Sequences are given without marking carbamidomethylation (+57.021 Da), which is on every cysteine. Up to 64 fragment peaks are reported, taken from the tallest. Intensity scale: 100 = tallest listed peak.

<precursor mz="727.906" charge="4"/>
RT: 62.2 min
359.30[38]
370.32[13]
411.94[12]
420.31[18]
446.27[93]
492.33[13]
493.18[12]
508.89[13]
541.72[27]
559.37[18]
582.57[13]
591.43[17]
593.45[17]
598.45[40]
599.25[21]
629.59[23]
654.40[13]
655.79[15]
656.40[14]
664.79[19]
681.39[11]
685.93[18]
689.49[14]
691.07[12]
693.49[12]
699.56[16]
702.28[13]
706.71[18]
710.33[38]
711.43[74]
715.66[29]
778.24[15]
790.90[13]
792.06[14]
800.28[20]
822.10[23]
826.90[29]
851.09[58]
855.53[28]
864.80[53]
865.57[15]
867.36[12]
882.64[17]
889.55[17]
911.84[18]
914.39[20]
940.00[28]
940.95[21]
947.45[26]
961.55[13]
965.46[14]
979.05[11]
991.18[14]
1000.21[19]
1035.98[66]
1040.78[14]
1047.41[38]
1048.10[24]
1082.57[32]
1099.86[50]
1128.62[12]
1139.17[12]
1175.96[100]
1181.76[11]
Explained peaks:
359.30,y3 +LAR
446.27,y4 +S
559.37,y5 +L
508.89,y9 2+
629.59,y11 2+ +LQ
685.93,y12 2+ +I
800.28,y14 2+ +EV
864.80,y15 2+ +E
1035.98,y19 2+
1099.86,y20 2+ +Q
598.45,b5
711.43,b6 +L
420.31,b7 2+ +Q
1082.57,b10 +GGE
1181.76,b11 +V
591.43,b11 2+
826.90,b15 2+
1047.41,b19 2+
1175.96,b21 2+ +KE
851.09,b23 3+ +LS
599.25,b5 M+1
Putative peptide: KLENLLQGGEVEEVILQAEKELSLAR
Match confidence: 0.99
Calculated mass: 2907.5917 Da | Matched intensity: 53% | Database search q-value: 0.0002 | Neutral mass: 2907.595 Da | Order taken from the database: K1-L5, G8-E10, E13-V14, L16-Q17, A18-E19, K20-E21, L24-R26

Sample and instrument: Sampled organism(s): Rattus norvegicus. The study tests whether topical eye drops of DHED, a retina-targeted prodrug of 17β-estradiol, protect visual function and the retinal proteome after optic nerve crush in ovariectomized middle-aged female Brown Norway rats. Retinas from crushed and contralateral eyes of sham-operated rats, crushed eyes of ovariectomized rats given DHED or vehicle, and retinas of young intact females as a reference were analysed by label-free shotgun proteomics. Conditions of this sample: strain: Brown Norway; material: retina. Cleavage enzyme: trypsin. Source instrument: LTQ Orbitrap Velos. Expect fragment mass errors of up to 0.5 m/z.